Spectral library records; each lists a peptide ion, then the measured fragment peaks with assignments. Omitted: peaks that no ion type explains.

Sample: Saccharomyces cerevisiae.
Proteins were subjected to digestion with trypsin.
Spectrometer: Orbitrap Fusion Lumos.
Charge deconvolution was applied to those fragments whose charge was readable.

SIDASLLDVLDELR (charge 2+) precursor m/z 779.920
{201.123, 322} = b2
{316.150, 320} = b3
{342.201, 292} = internal-LLD
{417.247, 280} = y3
{645.359, 270} = y5
{744.427, 575} = y6
{859.455, 650} = y7
{972.540, 999} = y8
{1085.623, 351} = y9
{1172.656, 802} = y10
{1358.716, 572} = y12
Match confidence: 99%